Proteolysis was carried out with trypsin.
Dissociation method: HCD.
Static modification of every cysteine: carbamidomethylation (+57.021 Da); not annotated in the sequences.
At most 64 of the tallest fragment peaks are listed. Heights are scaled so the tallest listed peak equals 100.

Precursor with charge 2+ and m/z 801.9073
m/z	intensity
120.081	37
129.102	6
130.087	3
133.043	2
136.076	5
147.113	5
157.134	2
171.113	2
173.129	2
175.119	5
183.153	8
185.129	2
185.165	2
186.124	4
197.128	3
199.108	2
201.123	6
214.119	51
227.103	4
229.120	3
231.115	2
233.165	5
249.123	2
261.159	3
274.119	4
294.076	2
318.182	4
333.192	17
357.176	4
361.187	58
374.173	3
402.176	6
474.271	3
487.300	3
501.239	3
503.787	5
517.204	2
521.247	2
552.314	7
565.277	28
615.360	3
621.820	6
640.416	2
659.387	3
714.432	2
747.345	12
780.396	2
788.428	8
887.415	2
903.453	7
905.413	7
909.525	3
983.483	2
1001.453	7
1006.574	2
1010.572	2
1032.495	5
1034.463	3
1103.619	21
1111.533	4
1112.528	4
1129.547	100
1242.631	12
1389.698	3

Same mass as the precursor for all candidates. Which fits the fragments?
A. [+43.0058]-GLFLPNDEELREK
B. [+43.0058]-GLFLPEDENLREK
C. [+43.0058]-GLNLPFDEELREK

B

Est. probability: 0.99
Ions assigned:
| m/z | ion |
|---|---|
| 147.113 | y1 +K |
| 659.387 | y5 |
| 788.428 | y6 +E |
| 903.453 | y7 +D |
| 1032.495 | y8 +E |
| 1129.547 | y9 +P |
| 565.277 | y9++ |
| 1242.631 | y10 +L |
| 621.820 | y10++ |
| 1389.698 | y11 +F |
| 214.119 | b2 +[+43.0058]-GL |
| 361.187 | b3 +F |
| 474.271 | b4 +L |
| 129.102 | y1-H2O |
| 130.087 | y1-NH3 |
| 1111.533 | y9-H2O |
| 1112.528 | y9-NH3 |
| 186.124 | a2 |
| 333.192 | a3 |
| 199.108 | internal-PE-CO |
| 227.103 | internal-PE |
| 233.165 | internal-LF-CO |
| 261.159 | internal-LF |
| 357.176 | internal-ENL |
| 120.081 | F immonium |